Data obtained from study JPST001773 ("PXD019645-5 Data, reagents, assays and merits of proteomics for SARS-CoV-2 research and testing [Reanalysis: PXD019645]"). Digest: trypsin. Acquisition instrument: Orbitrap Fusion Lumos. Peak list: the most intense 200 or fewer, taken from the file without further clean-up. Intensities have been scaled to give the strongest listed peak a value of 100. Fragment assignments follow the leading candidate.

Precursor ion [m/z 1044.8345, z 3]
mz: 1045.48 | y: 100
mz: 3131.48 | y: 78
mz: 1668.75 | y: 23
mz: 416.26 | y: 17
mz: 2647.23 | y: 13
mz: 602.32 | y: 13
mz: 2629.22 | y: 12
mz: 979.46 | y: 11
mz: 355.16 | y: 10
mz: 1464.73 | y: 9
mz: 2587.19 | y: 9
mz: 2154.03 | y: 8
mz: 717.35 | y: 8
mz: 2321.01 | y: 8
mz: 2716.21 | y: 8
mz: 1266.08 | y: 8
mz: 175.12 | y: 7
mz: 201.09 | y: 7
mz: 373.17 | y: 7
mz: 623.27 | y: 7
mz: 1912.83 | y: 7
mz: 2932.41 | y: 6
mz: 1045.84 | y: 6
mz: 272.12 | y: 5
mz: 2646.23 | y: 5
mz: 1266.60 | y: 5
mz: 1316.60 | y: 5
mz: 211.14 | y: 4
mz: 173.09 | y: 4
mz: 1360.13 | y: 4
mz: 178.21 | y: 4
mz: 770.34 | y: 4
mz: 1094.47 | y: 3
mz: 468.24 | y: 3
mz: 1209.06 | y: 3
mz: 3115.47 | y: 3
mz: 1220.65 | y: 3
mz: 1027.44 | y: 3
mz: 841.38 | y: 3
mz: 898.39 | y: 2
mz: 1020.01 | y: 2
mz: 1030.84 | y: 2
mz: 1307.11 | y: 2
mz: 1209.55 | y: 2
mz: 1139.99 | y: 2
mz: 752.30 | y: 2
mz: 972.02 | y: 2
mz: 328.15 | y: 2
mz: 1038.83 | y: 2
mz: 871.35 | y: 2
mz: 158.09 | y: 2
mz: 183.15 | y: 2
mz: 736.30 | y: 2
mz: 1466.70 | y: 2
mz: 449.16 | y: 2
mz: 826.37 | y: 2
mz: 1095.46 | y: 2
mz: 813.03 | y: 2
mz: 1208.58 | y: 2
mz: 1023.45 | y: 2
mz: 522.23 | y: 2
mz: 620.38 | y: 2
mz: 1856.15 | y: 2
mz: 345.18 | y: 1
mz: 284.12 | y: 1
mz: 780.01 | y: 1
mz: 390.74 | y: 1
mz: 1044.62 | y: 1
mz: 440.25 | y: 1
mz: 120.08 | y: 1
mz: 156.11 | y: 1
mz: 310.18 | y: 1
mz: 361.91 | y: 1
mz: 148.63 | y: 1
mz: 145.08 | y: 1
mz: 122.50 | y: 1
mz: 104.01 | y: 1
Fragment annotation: 175.12 [y1+ +R], 416.26 [y3+ +QL], 602.32 [y5+ +AD], 717.35 [y6+ +D], 979.46 [y8+ +FD], 1094.47 [y9+ +D], 1668.75 [y14+], 1912.83 [y16+ +ED], 2647.23 [y23+], 2932.41 [y26+ +ATI], 1466.70 [y26++], 201.09 [b2+ +AE], 272.12 [b3+ +A], 373.17 [b4+ +T], 1220.65 [b12+], 1464.73 [b14+ +ED], 1020.01 [b19++], 2154.03 [b20+ +D], 1208.58 [b22++ +FD], 1266.08 [b23++ +D], 158.09 [y1-NH3+], 826.37 [y14-NH3++], 2321.01 [y20-NH3+], 2629.22 [y23-H2O+], 355.16 [b4-H2O+], 468.24 [b5-H2O+], 173.09 [a2+], 1038.83 [p-H2O+++], 183.15 [IP-CO internal], 211.14 [IP internal], 449.16 [FDDA internal], 620.38 [PLVPGR internal], 120.08 [imm F]
Possible peptides:
1) AEATIPLVPGRDEDFVGRDDFDDADQLR - strong
Molecular formula: C134H206N38O49
Share of listed intensity explained: 43%
Order taken from the database: A1-E2, P6-D12, E13-D14, F15-D19, F21-D22, A24-D25, Q26-L27